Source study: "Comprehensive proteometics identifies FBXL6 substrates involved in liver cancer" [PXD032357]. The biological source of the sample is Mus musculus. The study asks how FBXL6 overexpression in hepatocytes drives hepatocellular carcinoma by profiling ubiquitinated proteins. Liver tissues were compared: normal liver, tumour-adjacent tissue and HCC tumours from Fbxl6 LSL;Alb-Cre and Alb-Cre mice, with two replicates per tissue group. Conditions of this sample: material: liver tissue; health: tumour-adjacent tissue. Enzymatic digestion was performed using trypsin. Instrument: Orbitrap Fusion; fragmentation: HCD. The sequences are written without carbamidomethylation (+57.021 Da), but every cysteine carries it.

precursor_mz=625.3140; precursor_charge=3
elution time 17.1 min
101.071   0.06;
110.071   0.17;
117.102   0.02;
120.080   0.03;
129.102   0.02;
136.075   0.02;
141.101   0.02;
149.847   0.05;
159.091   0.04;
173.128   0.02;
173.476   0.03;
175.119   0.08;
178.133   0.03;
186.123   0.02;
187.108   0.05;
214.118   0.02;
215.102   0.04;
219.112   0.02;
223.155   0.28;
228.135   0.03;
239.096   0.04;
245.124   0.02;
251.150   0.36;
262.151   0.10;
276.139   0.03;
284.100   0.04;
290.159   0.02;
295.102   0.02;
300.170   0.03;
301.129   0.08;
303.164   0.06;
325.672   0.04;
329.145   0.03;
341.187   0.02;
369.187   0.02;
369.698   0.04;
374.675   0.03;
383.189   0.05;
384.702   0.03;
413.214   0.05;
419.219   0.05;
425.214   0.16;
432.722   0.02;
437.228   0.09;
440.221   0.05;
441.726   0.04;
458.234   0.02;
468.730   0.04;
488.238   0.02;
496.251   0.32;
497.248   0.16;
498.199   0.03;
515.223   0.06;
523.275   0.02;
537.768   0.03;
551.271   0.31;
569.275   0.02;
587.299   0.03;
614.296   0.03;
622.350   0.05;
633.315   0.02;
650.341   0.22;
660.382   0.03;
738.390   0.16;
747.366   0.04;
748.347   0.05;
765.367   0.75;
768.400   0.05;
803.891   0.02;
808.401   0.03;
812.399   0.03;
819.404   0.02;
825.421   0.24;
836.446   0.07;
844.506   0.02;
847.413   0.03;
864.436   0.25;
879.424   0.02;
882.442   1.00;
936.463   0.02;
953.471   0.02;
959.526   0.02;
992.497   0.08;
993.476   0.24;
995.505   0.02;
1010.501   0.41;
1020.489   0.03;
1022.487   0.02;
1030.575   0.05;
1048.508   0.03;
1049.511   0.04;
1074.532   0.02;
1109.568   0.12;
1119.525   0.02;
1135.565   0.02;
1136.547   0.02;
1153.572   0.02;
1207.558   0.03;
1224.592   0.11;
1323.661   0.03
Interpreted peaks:
175.12  y1
262.15  y2
425.21  y3
496.25  y4
738.39  y5
369.70  y5 2+
825.42  y6
413.21  y6 2+
882.44  y7
441.73  y7 2+
1010.50  y8
1109.57  y9
1224.59  y10
1323.66  y11
812.40  y13 2+
251.15  b2
437.23  b3
551.27  b4
276.14  b4 2+
650.34  b5
325.67  b5 2+
765.37  b6
383.19  b6 2+
864.44  b7
432.72  b7 2+
992.50  b8
1049.51  b9
1136.55  b10
245.12  y2-NH3
808.40  y6-NH3
993.48  y8-NH3
1207.56  y10-NH3
803.89  y13-NH3 2+
419.22  b3-H2O
633.32  b5-NH3
748.35  b6-NH3
374.68  b6-NH3 2+
847.41  b7-NH3
488.24  b8-NH3 2+
1119.53  b10-NH3
223.16  a2
523.28  a4
622.35  a5
836.45  a7
186.12  internal NV-CO
187.11  internal VD-CO
214.12  internal NV
215.10  internal VD
228.14  internal VQ
300.17  internal LW
301.13  internal WN
329.15  internal NVD
458.23  internal GSK[GG]A
515.22  internal WNVD
101.07  imm Q
110.07  imm H
136.08  imm Y
159.09  imm W
Leading candidate: HLWNVDVQGSK[GG]AYSR
Probability: 0.99
Mods: a diglycine remnant of ubiquitin on K11
Theoretical neutral mass: 1872.9231 Da
Mass error: -1.6 ppm
Matched intensity: 83%
Cleavages seen: 13 of 14
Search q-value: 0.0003
Organism: Mus musculus
Precursor neutral mass: 1872.920 Da
Order not shown by the fragments: H1-L2